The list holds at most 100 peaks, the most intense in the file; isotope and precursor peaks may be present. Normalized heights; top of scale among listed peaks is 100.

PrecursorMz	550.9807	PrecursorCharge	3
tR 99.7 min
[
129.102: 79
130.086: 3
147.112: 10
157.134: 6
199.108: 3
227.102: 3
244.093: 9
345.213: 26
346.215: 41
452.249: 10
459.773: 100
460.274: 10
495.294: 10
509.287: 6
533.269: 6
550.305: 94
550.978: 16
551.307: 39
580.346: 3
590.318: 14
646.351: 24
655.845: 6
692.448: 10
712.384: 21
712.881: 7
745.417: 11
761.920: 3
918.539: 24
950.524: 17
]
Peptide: KVLMTQGEALKGFTK - 99%
Modifications: none
Theoretical neutral mass: 1649.9175 Da
Precursor mass error: +1.7 ppm
Intensity explained: 31%
Bond coverage: 8 of 14
Source protein: 3-methylmercaptopropionyl-CoA dehydrogenase (PP_0368, Q88QW6)
Residues: 455-469
Protein's organism: Pseudomonas putida
Measured neutral mass: 1649.920 Da
Fragment matches: y1 (147.112), y4 (452.249), y5 (580.346), y9 (950.524), y11²⁺ (590.318), y12²⁺ (655.845), y13²⁺ (712.384), y14²⁺ (761.920), y1-H2O (129.102), y1-NH3 (130.086), prec³⁺ (550.978), y13²⁺ isotope (712.881)

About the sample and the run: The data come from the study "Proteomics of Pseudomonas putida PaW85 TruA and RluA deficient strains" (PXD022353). Species: Pseudomonas putida KT2440. Sample conditions: strain: PaW85 (KT2440 isogenic); material: whole cells; genotype: wild type; medium: M9 glucose + casamino acids; time: mid-log phase. Cleavage enzyme: trypsin. The peptides were measured on LTQ Orbitrap XL.